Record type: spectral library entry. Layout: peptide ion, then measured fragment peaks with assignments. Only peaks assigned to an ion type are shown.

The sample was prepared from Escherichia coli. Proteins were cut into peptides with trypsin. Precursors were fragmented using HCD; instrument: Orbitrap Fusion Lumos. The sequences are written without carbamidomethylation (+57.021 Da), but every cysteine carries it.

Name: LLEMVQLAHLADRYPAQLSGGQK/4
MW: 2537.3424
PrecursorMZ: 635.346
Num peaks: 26
199.181 43 a2+
215.140 3 int(LE-CO)
227.176 26 b2+
243.135 4 int(LE)
261.091 3 int(EM)
356.220 6 b3+
476.248 2 y5+
547.624 2 y15+++
602.827 4 y11++
608.997 3 y17+++
609.332 4 y17+++ iso1
651.684 6 y18+++
652.018 8 y18+++ iso1
684.707 15 y19+++
688.375 2 b18+++
695.860 4 y13++
728.388 23 y20+++
752.403 6 y14++
771.402 100 y21+++
809.097 18 y22+++
820.931 10 y15++
856.450 11 y16++
912.992 8 y17++
968.511 2 y18-NH3++
977.021 8 y18++
1026.555 5 y19++
How sure: very strong

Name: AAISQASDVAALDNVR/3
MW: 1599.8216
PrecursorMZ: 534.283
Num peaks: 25
216.099 6 int(SQ)
256.167 11 b3+
308.676 18 y5++
344.194 16 y6++
379.713 13 y7++
388.232 20 y3+
471.258 7 b5+
503.259 92 y4+
542.295 9 b6+
616.344 84 y5+
673.342 8 y13++
687.381 100 y6+
726.345 7 b8-H2O+
729.884 5 y14++
744.356 43 b8+
758.418 74 y7+
825.413 7 b9-H2O+
843.424 36 b9+
857.487 5 y8+
896.450 5 b10-H2O+
914.461 25 b10+
972.514 6 y9+
985.498 20 b11+
1059.546 8 y10+
1130.584 9 y11+
How sure: very strong